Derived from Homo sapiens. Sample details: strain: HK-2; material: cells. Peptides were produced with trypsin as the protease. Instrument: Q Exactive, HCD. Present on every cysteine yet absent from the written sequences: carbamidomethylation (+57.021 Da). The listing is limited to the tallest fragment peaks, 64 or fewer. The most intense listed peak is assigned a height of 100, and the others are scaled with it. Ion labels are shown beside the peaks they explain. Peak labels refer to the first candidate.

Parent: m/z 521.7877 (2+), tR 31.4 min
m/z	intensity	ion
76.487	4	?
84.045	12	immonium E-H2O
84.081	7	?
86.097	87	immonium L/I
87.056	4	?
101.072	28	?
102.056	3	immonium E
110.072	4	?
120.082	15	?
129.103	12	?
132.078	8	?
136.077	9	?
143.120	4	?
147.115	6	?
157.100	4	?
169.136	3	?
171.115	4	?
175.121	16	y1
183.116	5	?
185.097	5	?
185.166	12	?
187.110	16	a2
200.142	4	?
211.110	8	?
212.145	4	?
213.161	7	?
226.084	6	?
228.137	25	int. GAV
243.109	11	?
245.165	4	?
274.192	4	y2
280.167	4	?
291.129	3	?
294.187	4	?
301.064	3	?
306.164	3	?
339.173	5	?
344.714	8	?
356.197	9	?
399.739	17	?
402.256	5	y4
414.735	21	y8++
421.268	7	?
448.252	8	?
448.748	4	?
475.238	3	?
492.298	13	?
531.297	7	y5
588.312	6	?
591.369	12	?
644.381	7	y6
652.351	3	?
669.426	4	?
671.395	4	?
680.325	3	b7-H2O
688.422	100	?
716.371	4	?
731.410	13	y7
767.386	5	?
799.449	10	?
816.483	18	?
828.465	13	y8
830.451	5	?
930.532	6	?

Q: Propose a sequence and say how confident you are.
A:
- DVPSLEGAVR: firm

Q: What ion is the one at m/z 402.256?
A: It is y4 at m/z 402.256: the last 4 residues (GAVR), charge 1+.

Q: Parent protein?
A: GDP-fucose protein O-fucosyltransferase 2 (POFUT2, Q9Y2G5), residues 305 to 314.